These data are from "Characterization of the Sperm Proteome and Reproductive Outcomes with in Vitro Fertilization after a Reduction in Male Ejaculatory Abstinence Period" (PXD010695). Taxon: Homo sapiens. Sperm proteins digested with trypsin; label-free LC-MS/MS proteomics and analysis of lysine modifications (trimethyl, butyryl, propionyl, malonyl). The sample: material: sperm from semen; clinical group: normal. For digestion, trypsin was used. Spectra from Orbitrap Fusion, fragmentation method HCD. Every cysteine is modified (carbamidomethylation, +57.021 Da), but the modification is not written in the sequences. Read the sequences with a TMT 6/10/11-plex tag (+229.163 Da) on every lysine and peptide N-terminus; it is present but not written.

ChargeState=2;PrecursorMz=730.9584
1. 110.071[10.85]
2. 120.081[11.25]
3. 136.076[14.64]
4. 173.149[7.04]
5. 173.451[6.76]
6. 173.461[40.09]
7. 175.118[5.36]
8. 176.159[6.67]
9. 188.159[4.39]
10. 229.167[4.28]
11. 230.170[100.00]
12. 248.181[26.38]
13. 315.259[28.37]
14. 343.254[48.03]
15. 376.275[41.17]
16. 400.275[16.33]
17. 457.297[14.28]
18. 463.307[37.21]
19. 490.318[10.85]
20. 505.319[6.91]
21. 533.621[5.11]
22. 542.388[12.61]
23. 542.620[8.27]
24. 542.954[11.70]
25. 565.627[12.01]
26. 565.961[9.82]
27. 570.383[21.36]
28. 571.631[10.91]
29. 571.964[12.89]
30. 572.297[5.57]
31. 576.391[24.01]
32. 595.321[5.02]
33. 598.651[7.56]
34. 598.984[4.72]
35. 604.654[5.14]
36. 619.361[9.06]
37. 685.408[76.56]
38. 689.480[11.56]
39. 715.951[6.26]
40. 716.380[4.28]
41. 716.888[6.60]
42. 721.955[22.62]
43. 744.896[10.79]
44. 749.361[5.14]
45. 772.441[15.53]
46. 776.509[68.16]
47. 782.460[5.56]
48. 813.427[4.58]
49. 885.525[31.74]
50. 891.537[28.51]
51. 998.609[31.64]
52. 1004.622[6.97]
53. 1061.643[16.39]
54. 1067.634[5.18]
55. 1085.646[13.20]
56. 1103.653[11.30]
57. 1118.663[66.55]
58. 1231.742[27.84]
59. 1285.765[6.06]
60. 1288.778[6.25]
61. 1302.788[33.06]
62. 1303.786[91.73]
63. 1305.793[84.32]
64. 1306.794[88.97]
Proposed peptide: IGGIN(deam)SLLSK [very high, 99%]
Calculated mass: 1459.9016 Da; Matched intensity: 53%; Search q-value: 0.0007; Taxon: Homo sapiens; Precursor neutral mass: 1459.902 Da; Stretches of unproven order: none
Annotated peaks: 376.275 is y1, 463.307 is y2, 576.391 is y3, 689.480 is y4, 776.509 is y5, 891.537 is y6, 1004.622 is y7, 1061.643 is y8, 1118.663 is y9, 343.254 is b1, 400.275 is b2, 457.297 is b3, 570.383 is b4, 685.408 is b5, 772.441 is b6, 885.525 is b7, 998.609 is b8, 1085.646 is b9, 1067.634 is b9-H2O, 315.259 is a1, 542.388 is a4, 721.955 is parent-H2O(2+), 230.170 is tag ion